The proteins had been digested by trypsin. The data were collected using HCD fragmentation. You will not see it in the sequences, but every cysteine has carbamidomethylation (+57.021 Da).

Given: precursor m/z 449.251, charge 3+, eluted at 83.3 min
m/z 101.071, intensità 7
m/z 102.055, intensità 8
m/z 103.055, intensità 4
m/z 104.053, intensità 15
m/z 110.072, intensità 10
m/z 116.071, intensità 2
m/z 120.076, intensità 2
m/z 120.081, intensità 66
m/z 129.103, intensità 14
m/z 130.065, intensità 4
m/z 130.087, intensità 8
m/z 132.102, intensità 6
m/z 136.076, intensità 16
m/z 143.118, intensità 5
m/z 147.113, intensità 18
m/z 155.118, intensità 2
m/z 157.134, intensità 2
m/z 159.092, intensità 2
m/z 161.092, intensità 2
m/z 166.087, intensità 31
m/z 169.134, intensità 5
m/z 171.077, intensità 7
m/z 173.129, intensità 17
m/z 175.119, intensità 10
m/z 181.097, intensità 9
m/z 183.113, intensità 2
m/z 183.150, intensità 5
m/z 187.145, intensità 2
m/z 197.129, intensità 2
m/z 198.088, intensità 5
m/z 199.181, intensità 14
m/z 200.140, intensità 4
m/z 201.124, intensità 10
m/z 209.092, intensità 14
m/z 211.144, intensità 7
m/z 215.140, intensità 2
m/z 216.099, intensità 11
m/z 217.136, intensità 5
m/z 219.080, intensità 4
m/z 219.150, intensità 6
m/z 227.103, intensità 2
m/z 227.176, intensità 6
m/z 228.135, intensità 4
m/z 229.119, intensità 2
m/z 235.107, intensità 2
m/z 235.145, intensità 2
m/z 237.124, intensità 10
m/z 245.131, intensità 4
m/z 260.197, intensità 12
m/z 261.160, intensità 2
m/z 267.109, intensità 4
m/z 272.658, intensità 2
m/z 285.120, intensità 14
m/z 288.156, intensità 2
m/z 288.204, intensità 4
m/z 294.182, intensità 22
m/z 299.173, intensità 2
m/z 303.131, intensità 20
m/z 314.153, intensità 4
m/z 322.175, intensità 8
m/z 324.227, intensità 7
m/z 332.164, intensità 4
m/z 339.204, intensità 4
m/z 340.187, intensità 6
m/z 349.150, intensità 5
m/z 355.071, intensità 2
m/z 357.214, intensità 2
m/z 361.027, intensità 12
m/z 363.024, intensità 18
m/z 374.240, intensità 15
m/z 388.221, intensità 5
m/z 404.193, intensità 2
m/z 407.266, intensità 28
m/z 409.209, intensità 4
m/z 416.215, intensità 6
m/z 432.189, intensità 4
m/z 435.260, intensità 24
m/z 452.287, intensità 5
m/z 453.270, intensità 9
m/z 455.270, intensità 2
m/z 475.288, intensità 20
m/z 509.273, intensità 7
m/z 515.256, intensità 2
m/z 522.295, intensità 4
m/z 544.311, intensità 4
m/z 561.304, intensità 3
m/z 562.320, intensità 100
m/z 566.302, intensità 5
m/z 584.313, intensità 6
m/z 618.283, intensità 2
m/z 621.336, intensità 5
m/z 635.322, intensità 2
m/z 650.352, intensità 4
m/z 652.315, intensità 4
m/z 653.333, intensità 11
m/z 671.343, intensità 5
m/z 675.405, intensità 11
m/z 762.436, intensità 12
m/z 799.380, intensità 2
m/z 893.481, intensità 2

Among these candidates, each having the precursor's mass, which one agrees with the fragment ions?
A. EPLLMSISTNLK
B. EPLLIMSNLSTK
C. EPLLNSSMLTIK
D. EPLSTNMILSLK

A - EPLLMSISTNLK. Ion matches (b and y): 13 for A, 6 for B, 6 for C and 4 for D.

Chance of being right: 99%
Identified fragments: 102.055 a1, 104.053 imm M, 129.103 y1-H2O, 130.087 y1-NH3, 147.113 y1, 209.092 b2-H2O, 227.103 b2, 260.197 y2, 272.658 y5-H2O 2+, 285.120 int STN-H2O, 288.156 int SIS, 303.131 int STN, 314.153 int LMS-H2O, 322.175 b3-H2O, 324.227 int PLL, 332.164 int LMS, 340.187 b3, 357.214 y3-NH3, 374.240 y3, 416.215 int ISTN, 435.260 b4-H2O, 453.270 b4, 455.270 int PLLM, 475.288 y4, 544.311 y5-H2O, 562.320 y5, 566.302 b5-H2O, 584.313 b5, 653.333 b6-H2O, 671.343 b6, 675.405 y6, 762.436 y7, 893.481 y8